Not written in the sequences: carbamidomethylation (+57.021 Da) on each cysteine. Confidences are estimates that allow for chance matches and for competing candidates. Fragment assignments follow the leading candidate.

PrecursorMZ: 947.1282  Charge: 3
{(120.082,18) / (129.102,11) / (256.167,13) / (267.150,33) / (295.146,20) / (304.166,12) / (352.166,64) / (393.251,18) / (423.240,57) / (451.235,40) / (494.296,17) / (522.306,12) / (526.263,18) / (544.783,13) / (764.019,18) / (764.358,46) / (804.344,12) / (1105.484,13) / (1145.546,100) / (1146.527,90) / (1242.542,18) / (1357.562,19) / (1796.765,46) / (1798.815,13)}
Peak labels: 526.263 y4 | 804.344 y6 | 1105.484 y9 | 1242.542 y10 | 1357.562 y11 | 1796.765 y15 | 1145.546 y20++ | 295.146 b2 | 352.166 b3 | 451.235 b4 | 267.150 a2 | 423.240 a4 | 256.167 int. GVV | 304.166 int. FGV | 393.251 int. VVPP | 494.296 int. PPVVT | 120.082 Imm-F
Suggested sequence: FFGVVPPVVTPLNDDHSVDYDSYTR [probable, 90%]
Modified residues: none | Formula: C130H187N31O41 | Theoretical neutral mass: 2838.3501 Da | Mass error: +4.5 ppm | Share of listed intensity explained: 72% | Backbone bonds with an ion: 10 of 24 | Protein: Dihydrodipicolinate synthase family protein (BruAb2_0795, Q577J6) | Protein positions: 4-28 | Protein's organism: Brucella abortus | Precursor neutral mass: 2838.363 Da | Order taken from the database: P6-T10, P11-D14, S17-D19, Y20-D21, S22-R25

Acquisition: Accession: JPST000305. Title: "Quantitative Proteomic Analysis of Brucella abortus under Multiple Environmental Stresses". The sample analysed here came from Brucella abortus. Experimental condition: strain: 104-M; material: cells. Enzyme used for proteolysis: trypsin. Measured on Q Exactive.